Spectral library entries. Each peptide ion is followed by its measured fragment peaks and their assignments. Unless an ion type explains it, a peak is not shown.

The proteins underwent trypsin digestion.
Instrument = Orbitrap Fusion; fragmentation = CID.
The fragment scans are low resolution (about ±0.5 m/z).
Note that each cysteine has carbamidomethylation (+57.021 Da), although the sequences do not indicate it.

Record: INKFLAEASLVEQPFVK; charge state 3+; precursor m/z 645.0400
[894.00] 30 [b16 2+]
[847.53] 27 [y7 isotope]
[846.42] 43 [y7]
[748.33] 30 [y6 isotope]
[747.35] 100 [y6]
[722.87] 38 [b13 2+]
[624.11] 14 [y11 2+]
[618.52] 44 [y5]
[616.32] 20 [b5]
[593.80] 37 [b11 2+]
[544.17] 48 [b10 2+]
[491.34] 21 [y4 isotope]
[490.37] 48 [y4]
[487.82] 26 [b9 2+]
[228.10] 12 [b2]
Estimated probability: 0.99

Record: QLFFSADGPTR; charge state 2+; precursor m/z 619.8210
[998.52] 6 [y9 isotope]
[997.49] 11 [y9]
[867.52] 3 [b8 isotope]
[866.42] 5 [b8]
[851.42] 6 [y8 isotope]
[850.40] 11 [y8]
[810.44] 2 [b7 isotope]
[809.33] 4 [b7]
[792.30] 4 [b7-NH3]
[704.30] 7 [y7 isotope]
[703.32] 24 [y7]
[611.02] 100 [precursor-H2O 2+]
[546.29] 2 [y5 isotope]
[545.32] 10 [y5]
[536.25] 3 [b4]
[520.29] 3 [b4-NH3 isotope]
[519.29] 7 [b4-NH3]
[431.19] 4 [y4 isotope]
[430.27] 22 [y4]
[389.27] 6 [b3]
[373.24] 5 [y3]
[372.25] 6 [b3-NH3]
[242.14] 2 [b2]
Estimated probability: 0.99

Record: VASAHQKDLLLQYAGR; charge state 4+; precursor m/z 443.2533
[653.13] 46 [y11 2+ or b12 2+]
[594.38] 20 [y5 or b6]
[589.16] 44 [y10 2+ or b11 2+]
[577.32] 9 [b6-NH3 or y5-NH3]
[557.96] 28 [y15 3+]
[534.29] 55 [y14 3+]
[532.68] 32 [b10 2+ or b15 3+]
[513.76] 11 [b14 3+]
[490.26] 32 [b13 3+]
[466.32] 100 [y4 or b5]
[435.76] 66 [y11 3+ or b12 3+]
[393.09] 35 [y10 3+ or b11 3+]
[354.28] 6 [y6 2+]
[303.18] 33 [y3]
[297.83] 10 [b6 2+ or y5 2+]
[233.79] 11 [b5 2+ or y4 2+]
[232.16] 14 [y2]
[171.16] 8 [b2]
Estimated probability: 0.99